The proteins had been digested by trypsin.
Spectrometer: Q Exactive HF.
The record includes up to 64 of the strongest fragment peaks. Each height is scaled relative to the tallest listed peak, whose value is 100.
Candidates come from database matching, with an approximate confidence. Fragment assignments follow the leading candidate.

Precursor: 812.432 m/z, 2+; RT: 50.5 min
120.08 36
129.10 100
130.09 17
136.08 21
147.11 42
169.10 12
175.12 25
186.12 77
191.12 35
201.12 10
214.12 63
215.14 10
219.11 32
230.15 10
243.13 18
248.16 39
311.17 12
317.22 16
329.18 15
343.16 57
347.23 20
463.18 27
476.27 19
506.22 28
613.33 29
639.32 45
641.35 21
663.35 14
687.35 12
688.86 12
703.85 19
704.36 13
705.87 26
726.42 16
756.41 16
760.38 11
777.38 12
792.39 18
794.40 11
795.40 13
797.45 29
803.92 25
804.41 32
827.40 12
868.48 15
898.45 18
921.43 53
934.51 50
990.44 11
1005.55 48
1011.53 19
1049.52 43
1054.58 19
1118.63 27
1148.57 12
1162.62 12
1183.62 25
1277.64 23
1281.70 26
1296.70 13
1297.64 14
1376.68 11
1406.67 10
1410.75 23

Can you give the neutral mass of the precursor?
Computed: 1622.849 Da. Method: (m/z − 1.00728) × 2.

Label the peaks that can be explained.
y1 (147.11), y2 (248.16), y3 (347.23), y4 (476.27), y5 (613.33), y6 (726.42), y7 (797.45), y8 (934.51), y9 (1005.55), y10 (1118.63), y11 (1281.70), y11(2+) (641.35), y12 (1410.75), y12(2+) (705.87), b2 (214.12), b3 (343.16), b4 (506.22), b7 (827.40), b8 (898.45), b9 (1011.53), b10 (1148.57), b11 (1277.64), b11(2+) (639.32), b12 (1376.68), b12(2+) (688.86), y1-18 (129.10), y1-17 (130.09), y2-18 (230.15), a2 (186.12), precursor-17(2+) (803.92), int(VT) (201.12), imm(Y) (136.08)

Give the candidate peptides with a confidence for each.
NVEYLAHAIHEVTK
Confidence: 99%

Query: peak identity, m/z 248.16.
m/z 248.16 is due to y2, that is, the last 2 residues (TK), charge 1+.

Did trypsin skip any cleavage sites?
There are none.

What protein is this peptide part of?
Aspartate aminotransferase (A0A7M7QNV9), residues 511 to 524; the same sequence is also encoded elsewhere (other genes: 2).

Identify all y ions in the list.
y1, y2, y3, y4, y5, y6, y7, y8, y9, y10, y11 and y12.